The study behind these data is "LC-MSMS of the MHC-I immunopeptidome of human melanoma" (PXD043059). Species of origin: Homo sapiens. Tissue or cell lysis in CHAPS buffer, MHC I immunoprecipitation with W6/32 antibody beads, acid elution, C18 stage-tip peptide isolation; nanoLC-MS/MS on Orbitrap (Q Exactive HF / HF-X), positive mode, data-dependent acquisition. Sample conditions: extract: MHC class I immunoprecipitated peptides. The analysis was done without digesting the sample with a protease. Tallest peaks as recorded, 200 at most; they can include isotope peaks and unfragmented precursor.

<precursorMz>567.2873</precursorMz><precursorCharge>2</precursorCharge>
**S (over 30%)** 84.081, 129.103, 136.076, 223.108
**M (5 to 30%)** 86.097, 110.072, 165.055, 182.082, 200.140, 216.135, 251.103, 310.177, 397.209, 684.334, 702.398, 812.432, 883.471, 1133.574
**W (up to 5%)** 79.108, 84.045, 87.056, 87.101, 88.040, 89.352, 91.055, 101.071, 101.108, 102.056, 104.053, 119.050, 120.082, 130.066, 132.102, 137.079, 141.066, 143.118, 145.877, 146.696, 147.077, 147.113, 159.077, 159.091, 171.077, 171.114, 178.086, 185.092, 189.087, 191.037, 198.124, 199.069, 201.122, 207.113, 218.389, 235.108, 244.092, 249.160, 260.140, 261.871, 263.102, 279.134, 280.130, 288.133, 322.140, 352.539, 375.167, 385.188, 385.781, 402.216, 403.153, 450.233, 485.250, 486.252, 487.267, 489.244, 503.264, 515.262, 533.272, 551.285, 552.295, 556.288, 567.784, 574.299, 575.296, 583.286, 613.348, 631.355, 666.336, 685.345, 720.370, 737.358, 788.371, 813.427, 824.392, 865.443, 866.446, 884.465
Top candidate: SYAKTWSKY, 0.99
Modified residues: none | Chemical formula: C54H76N12O15 | Error: +4.2 ppm | Intensity explained: 59% | Bond coverage: 7 of 8 | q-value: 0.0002 | Protein: Rho GTPase-activating protein 29 (ARHGAP29, Q52LW3) | Observed mass: 1132.560 Da | Residues the ladder does not order: S1-Y2
Ion assignments: 223.108 is a2; 136.076 is immonium Y; 84.081 is immonium K-NH3; 251.103 is b2; 883.471 is y7; 182.082 is y1; 216.135 is int(SK); 200.140 is int(AK); 310.177 is y2; 812.432 is y6; 684.334 is y5; 397.209 is y3; 824.392 is b7; 288.133 is int(TW); 583.286 is y4; 322.140 is b3; 260.140 is int(TW-CO); 198.124 is int(SK-H2O); 207.113 is int(YA-CO); 737.358 is b6; 551.285 is b5; 865.443 is y7-H2O; 503.264 is int(KTWS); 515.262 is y8-NH3 2+; 375.167 is int(TWS); 487.267 is int(AKTW); 450.233 is b4; 402.216 is int(WSK); 533.272 is b5-H2O; 866.446 is y7-H2O iso1; 159.091 is immonium W; 101.108 is immonium K; 666.336 is y5-H2O; 235.108 is int(YA); 137.079 is immonium Y iso1